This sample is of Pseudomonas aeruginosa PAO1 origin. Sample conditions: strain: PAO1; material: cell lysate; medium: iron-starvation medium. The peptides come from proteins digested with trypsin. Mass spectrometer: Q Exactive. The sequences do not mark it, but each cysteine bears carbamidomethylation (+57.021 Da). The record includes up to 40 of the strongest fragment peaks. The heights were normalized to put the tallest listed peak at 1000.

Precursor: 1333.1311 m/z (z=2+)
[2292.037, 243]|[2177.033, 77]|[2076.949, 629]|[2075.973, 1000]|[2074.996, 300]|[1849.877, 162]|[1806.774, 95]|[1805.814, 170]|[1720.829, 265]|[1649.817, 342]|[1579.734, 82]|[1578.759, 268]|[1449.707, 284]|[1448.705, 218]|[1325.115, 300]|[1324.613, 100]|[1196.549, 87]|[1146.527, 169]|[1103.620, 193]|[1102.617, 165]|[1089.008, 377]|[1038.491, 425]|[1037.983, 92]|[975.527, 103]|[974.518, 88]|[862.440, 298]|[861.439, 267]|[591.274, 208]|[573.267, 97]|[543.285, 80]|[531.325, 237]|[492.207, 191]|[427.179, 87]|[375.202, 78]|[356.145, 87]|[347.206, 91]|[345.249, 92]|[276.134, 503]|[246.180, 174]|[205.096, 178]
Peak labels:
- 276.134: b3
- 1325.115: parent-NH3++ isotope
- 2074.996: y19
- 1449.707: y13 isotope
- 861.439: y8
- 531.325: y4
- 1448.705: y13
- 591.274: b6
- 1103.620: y10 isotope
- 205.096: b2
- 246.180: y2
- 1102.617: y10
- 975.527: y9 isotope
- 1324.613: parent-NH3++
- 573.267: b6-H2O
- 345.249: y3
- 1037.983: y19++
- 347.206: a4
- 974.518: y9
- 356.145: internal-PEE
- 427.179: internal-PEEA
- 375.202: b4
Peptide: GFAVDTPEEAAEACDKIGGSEWVVK
Match confidence: 90%
Other candidates: none
Modifications: only the fixed ones; Molecular formula: C116H177N29O41S; Precursor error: +3.7 ppm; Bonds covered: 11 of 24; Protein: Succinate--CoA ligase [ADP-forming] subunit beta (sucC, P53593); Order not shown by the fragments: G1-F2, D5-T6, P7-E12, A13-D15, G18-E21, V24-K25